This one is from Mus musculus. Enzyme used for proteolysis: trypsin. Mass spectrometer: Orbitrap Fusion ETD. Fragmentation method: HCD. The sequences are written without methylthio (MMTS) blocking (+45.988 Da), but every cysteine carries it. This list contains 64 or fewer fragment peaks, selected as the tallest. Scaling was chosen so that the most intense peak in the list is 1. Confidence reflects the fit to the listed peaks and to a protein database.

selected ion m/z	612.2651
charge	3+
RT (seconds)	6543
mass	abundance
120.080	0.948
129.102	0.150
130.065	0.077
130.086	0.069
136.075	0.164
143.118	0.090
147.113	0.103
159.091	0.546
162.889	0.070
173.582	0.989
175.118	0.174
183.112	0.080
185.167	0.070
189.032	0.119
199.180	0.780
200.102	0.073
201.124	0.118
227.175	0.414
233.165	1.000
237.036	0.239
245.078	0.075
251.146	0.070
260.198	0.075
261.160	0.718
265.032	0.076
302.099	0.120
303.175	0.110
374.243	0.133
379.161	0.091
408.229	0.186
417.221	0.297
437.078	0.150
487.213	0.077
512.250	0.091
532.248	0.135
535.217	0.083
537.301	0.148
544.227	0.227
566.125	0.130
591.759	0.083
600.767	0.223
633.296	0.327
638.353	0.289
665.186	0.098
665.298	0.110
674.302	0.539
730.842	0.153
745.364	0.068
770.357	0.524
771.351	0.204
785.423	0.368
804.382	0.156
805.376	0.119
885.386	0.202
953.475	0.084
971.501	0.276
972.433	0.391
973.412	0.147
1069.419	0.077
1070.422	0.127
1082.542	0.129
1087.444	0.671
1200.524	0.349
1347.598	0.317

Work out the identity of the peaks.
  120.08 imm(F)
  129.10 y1-H2O
  130.09 y1-NH3
  136.08 imm(Y)
  147.11 y1
  159.09 imm(W)
  237.04 a2
  260.20 y2
  265.03 b2
  302.10 int. GDE
  379.16 int. TNY
  437.08 b4
  537.30 y4
  566.13 b5
  638.35 y5
  665.19 b6
  785.42 y6
  971.50 y7
  1082.54 y8-NH3

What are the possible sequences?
{"DCGDEVAQWFTNYLK": "very high, 99%"}
Probable co-eluting peptide: ILFIFIDSDHTDNQR, charge 3, m/z 611.98; its peaks: y1 175.12, b2 227.18, b3 374.24, y3 417.22, y4 532.25, y5 633.30, y6 770.36, y7 885.39, y9 1087.44, y10 1200.52, y11 1347.60